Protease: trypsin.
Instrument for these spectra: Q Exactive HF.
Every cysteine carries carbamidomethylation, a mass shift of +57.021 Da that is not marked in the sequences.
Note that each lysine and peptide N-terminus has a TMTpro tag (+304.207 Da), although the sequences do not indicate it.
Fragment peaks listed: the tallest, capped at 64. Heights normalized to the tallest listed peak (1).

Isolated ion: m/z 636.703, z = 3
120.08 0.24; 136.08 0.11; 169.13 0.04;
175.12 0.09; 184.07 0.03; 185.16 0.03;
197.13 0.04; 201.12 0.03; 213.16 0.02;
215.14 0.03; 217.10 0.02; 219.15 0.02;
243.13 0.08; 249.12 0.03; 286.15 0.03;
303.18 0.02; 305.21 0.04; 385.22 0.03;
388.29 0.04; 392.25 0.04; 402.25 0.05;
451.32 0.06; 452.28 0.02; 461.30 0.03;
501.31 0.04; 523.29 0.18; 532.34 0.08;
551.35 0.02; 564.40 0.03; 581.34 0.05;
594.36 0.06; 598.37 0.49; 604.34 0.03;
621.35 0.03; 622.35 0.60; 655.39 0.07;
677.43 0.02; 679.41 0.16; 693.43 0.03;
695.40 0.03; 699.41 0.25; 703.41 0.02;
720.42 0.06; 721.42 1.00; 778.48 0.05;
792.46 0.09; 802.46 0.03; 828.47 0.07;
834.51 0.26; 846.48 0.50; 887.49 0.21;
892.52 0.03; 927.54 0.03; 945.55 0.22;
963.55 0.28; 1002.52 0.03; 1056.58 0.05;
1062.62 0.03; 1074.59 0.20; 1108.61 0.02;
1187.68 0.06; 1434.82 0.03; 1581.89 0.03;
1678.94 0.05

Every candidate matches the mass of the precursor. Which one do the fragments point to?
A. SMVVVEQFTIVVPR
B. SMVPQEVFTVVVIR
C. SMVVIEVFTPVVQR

Pick C, SMVVIEVFTPVVQR. Matched b and y ions by option: 6 for A, 4 for B and 17 for C.

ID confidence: very strong
Peak assignments: [(175.12, "y1"), (303.18, "y2"), (402.25, "y3"), (501.31, "y4"), (598.37, "y5"), (699.41, "y6"), (846.48, "y7"), (945.55, "y8"), (1074.59, "y9"), (1187.68, "y10"), (392.25, "b1"), (523.29, "b2"), (622.35, "b3"), (721.42, "b4"), (834.51, "b5"), (963.55, "b6"), (1062.62, "b7"), (286.15, "y2-17"), (385.22, "y3-17"), (581.34, "y5-17"), (828.47, "y7-18"), (927.54, "y8-18"), (1056.58, "y9-18"), (604.34, "b3-18"), (703.41, "b4-18"), (594.36, "a3"), (693.43, "a4"), (169.13, "int(PV-28)"), (185.16, "int(VI-28)"), (197.13, "int(PV)"), (213.16, "int(VI)"), (215.14, "int(IE-28)"), (243.13, "int(IE)"), (249.12, "int(FT)"), (120.08, "Imm-F"), (305.21, "tag ion")]